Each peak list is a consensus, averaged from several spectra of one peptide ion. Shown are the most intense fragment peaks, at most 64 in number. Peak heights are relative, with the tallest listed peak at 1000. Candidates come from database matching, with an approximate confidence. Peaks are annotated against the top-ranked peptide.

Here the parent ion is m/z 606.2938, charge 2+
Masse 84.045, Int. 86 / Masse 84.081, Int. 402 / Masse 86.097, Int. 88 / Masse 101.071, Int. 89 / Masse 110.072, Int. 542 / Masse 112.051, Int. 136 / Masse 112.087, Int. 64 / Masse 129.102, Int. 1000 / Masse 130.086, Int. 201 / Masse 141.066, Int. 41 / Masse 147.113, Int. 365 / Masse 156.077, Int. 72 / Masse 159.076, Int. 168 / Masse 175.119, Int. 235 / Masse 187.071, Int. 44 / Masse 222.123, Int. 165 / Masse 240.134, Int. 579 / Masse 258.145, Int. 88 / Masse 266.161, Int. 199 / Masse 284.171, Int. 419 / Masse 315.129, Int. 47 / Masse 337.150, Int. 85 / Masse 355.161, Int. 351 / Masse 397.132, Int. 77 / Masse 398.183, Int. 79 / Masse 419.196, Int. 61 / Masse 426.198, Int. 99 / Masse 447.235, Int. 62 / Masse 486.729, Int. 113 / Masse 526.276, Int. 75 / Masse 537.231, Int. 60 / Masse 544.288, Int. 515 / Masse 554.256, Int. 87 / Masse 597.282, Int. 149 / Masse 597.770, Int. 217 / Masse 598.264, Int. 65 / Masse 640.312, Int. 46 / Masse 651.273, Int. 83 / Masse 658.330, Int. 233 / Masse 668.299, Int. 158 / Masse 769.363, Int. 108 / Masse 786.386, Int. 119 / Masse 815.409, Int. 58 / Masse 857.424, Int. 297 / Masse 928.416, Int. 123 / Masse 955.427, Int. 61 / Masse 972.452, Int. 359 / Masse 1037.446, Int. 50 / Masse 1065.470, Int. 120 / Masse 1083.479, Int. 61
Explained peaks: [(147.113, "y1 +K"), (284.171, "y2 +H"), (447.235, "y3 +Y"), (544.288, "y4 +P"), (658.330, "y5 +N"), (786.386, "y6 +Q"), (857.424, "y7 +A"), (972.452, "y8 +N[Deamidated]"), (486.729, "y8 2+"), (240.134, "b2 +Q[Gln->pyro-Glu]K"), (355.161, "b3 +N[Deamidated]"), (426.198, "b4 +A"), (554.256, "b5 +Q"), (668.299, "b6 +N"), (928.416, "b8 +PY"), (1065.470, "b9 +H"), (129.102, "y1-H2O"), (130.086, "y1-NH3"), (266.161, "y2-H2O"), (526.276, "y4-H2O"), (769.363, "y6-NH3"), (955.427, "y8-NH3"), (222.123, "b2-H2O"), (337.150, "b3-H2O"), (537.231, "b5-NH3"), (651.273, "b6-NH3"), (84.045, "a1"), (640.312, "a6"), (597.282, "parent-H2O 2+"), (159.076, "int. N[Deamidated]A-CO"), (187.071, "int. N[Deamidated]A"), (315.129, "int. N[Deamidated]AQ"), (398.183, "int. PYH"), (84.081, "imm K-NH3"), (101.071, "imm Q"), (110.072, "imm H")]
Interpretation: Q[Gln->pyro-Glu]KN[Deamidated]AQNPYHK (99%)
Calculated mass: 1210.5731 Da; Cleavages seen: 8 of 9; Protein match: Dipeptide-binding protein (dppA, P23847); Protein positions: 125-134; Species: Escherichia coli; Order not shown by the fragments: Q1-K2

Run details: The sample under study is from Escherichia coli. How were the ions fragmented? By HCD.